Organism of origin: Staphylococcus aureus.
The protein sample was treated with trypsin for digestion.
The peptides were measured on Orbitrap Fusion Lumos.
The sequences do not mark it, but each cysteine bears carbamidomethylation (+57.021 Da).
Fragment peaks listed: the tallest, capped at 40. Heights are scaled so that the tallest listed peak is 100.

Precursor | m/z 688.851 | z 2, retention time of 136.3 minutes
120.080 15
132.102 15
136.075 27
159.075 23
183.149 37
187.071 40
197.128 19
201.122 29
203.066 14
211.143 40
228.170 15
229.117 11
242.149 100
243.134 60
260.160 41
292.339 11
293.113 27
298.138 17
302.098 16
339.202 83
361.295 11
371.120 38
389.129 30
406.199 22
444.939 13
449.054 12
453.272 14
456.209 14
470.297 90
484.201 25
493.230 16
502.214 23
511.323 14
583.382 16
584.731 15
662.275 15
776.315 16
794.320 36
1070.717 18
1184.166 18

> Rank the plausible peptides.
1. DADSLYEIPLQL, probability 0.99

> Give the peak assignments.
y1 at 132.102; Imm-Y at 136.075; a2 at 159.075; internal IP-CO at 183.149; b2 at 187.071; internal SL at 201.122; internal DS at 203.066; internal IP at 211.143; y2-H2O at 242.149; y2-NH3 at 243.134; y2 at 260.160; internal YE at 293.113; b3 at 302.098; internal PLQ at 339.202; b4-H2O at 371.120; b4 at 389.129; internal LYE at 406.199; y4-NH3 at 453.272; y4 at 470.297; b5-H2O at 484.201; internal SLYE at 493.230; b5 at 502.214; y5 at 583.382; b7-H2O at 776.315; b7 at 794.320

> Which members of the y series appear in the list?
y1, y2, y4 and y5.

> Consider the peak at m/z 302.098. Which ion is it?
At m/z 302.098: b3, corresponding to the first 3 residues (DAD), charge 1+.

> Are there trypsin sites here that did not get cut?
No.